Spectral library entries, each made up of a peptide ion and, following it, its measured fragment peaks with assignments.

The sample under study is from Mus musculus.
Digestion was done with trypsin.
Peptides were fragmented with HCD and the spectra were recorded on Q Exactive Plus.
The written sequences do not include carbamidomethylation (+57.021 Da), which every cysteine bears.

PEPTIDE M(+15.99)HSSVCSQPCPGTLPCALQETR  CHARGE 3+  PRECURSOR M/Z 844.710
  173.950; 36
  175.118; 76 [y1]
  228.133; 43
  230.095; 172 [int. PC-CO]
  230.115; 58
  238.118; 76 [int. PGT-H2O]
  244.164; 41
  252.660; 35
  256.129; 53 [int. PGT]
  258.089; 282 [int. PC]
  276.165; 46 [y2]
  280.126; 33
  341.218; 49
  351.201; 36
  495.202; 83
  558.228; 45 [b5]
  604.343; 53
  717.396; 42 [y6]
  718.263; 147 [b6]
  805.294; 52 [b7]
  826.468; 61
  851.359; 41
  869.342; 69
  915.342; 82 [b8-H2O]
  933.347; 284 [b8]
  974.472; 999 [y8]
  1087.547; 73 [y9]
  1188.582; 47 [y10]
  1282.536; 54
  1324.645; 50 [y12-H2O]
  1342.681; 539 [y12]
  1599.769; 68 [y14]
Match confidence: 99%

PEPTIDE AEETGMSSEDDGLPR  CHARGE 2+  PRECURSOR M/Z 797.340
  116.709; 28
  125.303; 31
  127.711; 36
  129.102; 64
  136.075; 82
  147.078; 34
  155.082; 111
  159.076; 37 [int. TG]
  173.092; 470 [a2]
  175.119; 172 [y1]
  186.628; 31
  193.097; 52
  201.087; 711 [b2]
  201.124; 36
  203.101; 38 [int. ET-CO]
  213.087; 152 [int. ET-H2O]
  224.102; 39
  231.097; 75 [int. ET]
  241.082; 41 [int. EE-H2O]
  252.099; 36
  259.092; 53 [int. EE]
  272.172; 456 [y2]
  284.122; 41
  312.120; 43 [b3-H2O]
  325.149; 61
  330.128; 87 [b3]
  383.141; 31
  393.139; 62
  411.146; 44
  432.258; 53
  442.277; 488 [y4]
  543.240; 47
  557.305; 218 [y5]
  672.327; 198 [y6]
  716.354; 46
  717.341; 58
  718.355; 66
  767.355; 55
  801.373; 178 [y7]
  825.389; 46
  888.406; 476 [y8]
  896.412; 132
  912.438; 46
  942.235; 45
  957.424; 54 [y9-H2O]
  975.435; 999 [y9]
  995.488; 52
  1052.504; 177
  1106.478; 186 [y10]
  1132.533; 164
  1163.498; 658 [y11]
  1165.575; 49
  1264.541; 364 [y12]
  1393.590; 80 [y13]
  1394.572; 70
Match confidence: 99%

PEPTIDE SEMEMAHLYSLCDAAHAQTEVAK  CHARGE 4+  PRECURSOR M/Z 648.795
  183.149; 171
  185.092; 80
  185.129; 70
  187.143; 57
  189.087; 999 [a2]
  197.128; 68
  201.123; 315 [y2-NH3]
  209.103; 123
  215.139; 144
  217.081; 709 [b2]
  218.149; 282 [y2]
  229.117; 64
  233.095; 80
  237.122; 172
  244.165; 232
  246.180; 57
  251.150; 68
  256.092; 154
  261.089; 281
  265.118; 185
  274.103; 279
  300.156; 68 [int. EVA]
  317.218; 69 [y3]
  517.307; 78
  547.309; 71 [y5]
  572.229; 137
  574.291; 149
  575.295; 186
  658.344; 58 [y6-NH3]
  675.369; 64 [y6]
  688.383; 72
  692.355; 184
  707.337; 57 [y13++]
  713.313; 152
  735.363; 139
  737.349; 64
  746.410; 294 [y7]
  762.321; 151
  767.382; 69
  790.419; 171
  807.421; 129
  808.428; 257
  809.413; 69
  826.442; 75
  832.390; 156 [y15++]
  875.432; 166
  876.397; 150
  882.446; 79
  883.463; 297 [y8]
  888.928; 64 [y16++]
  889.431; 138
  908.465; 214
  909.473; 411
  918.477; 139
  948.459; 146 [y17-H2O++]
  954.495; 70 [y9]
  993.555; 66
  1022.560; 74
  1025.533; 69 [y10]
  1059.503; 59
  1085.488; 132
  1137.593; 127
  1140.568; 67 [y11]
  1156.528; 67
Match confidence: 99%